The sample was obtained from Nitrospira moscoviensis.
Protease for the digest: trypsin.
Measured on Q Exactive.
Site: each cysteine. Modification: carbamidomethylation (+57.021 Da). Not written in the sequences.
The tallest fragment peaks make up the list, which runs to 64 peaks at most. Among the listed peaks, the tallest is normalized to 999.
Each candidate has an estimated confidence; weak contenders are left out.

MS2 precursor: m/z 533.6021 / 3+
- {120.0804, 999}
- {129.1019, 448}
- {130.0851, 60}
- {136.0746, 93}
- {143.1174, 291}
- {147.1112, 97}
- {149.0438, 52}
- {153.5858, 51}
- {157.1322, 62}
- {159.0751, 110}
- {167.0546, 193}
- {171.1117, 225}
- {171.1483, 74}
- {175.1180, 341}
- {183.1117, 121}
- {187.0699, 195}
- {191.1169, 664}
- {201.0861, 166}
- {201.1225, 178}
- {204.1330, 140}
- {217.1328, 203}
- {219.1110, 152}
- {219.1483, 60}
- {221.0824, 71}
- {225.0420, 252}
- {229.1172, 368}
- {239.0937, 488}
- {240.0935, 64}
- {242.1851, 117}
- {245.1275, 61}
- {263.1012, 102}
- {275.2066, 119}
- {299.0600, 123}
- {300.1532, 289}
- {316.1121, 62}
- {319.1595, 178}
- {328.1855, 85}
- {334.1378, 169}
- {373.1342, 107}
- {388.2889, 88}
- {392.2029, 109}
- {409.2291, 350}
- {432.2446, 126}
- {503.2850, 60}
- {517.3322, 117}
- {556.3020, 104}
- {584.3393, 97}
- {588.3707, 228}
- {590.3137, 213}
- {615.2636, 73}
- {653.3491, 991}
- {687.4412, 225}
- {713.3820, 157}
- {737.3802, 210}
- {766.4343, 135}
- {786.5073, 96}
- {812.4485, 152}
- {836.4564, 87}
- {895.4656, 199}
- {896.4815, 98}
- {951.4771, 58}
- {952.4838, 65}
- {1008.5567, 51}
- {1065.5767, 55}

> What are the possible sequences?
AFDAEGIEIPFPHR
Probability correct: 0.99

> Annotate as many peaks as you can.
175.1180: y1+
409.2291: y3+
556.3020: y4+
653.3491: y5+
766.4343: y6+
895.4656: y7+
1008.5567: y8+
1065.5767: y9+
219.1110: b2+
334.1378: b3+
392.2029: y3-NH3+
191.1169: a2+
300.1532: internal EGI
316.1121: internal DAE
373.1342: internal DAEG
120.0804: immonium F
Probable second peptide in the scan: GIDKAVEVVVAELKK (3+, m/z 533.32): y1+ 147.1112, b2+ 171.1117, y2+ 275.2066, y3+ 388.2889, y4+ 517.3322, b6+ 584.3393, y5+ 588.3707, y6+ 687.4412, b7+ 713.3820, y7+ 786.5073, b8+ 812.4485